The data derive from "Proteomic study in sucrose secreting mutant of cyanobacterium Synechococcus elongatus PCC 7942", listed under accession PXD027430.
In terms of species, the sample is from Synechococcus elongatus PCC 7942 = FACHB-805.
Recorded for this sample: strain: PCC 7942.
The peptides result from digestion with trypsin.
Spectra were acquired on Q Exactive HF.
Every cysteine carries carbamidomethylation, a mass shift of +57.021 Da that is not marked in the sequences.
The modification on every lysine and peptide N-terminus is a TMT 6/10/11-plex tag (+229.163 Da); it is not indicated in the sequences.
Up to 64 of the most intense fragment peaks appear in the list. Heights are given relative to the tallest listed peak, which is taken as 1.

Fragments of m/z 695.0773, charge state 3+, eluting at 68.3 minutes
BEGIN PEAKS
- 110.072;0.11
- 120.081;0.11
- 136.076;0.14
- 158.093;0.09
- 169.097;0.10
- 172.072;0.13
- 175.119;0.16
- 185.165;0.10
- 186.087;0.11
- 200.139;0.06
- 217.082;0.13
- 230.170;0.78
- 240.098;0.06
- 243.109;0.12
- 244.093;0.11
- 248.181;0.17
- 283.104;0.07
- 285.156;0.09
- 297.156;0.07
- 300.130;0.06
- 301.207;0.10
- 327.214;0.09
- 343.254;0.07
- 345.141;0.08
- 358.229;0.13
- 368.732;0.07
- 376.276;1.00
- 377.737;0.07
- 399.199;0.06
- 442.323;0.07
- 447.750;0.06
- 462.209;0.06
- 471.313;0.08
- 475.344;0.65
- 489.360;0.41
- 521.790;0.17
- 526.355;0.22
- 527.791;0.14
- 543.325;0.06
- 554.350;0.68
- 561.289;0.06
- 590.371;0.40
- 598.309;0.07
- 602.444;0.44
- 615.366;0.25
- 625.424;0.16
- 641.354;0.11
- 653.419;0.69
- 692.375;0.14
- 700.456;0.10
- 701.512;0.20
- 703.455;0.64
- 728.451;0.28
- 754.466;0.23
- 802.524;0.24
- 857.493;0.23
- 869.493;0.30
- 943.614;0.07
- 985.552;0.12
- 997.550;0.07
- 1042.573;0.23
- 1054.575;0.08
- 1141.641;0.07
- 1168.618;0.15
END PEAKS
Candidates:
- AGPVVTDQGNLVLDVK (near certain)
Formula: C87[13C]8H161N21[15N]2O28
Matched intensity: 59%
Observed mass: 2082.210 Da
Residues the ladder does not order: P3-V4
Peak annotations:
  158.093 int. QG-CO
  172.072 int. GN
  186.087 int. QG
  217.082 int. TD
  230.170 intact tag
  244.093 int. DQ
  285.156 int. GNL
  300.130 int. QGN
  301.207 b1
  345.141 int. TDQ
  358.229 b2
  376.276 y1
  475.344 y2
  526.355 a4
  554.350 b4
  590.371 y3
  625.424 a5
  653.419 b5
  703.455 y4
  754.466 b6
  802.524 y5
  869.493 b7
  997.550 b8
  1054.575 b9
  1168.618 b10
Likely also present: LQSGIEQGVGNAVLIK [z=3] - b2 471.313, y2 489.360, y3 602.444, b4 615.366, y4 701.512, b5 728.451, b6 857.493, y7 943.614, b7 985.552, b8 1042.573, b9 1141.641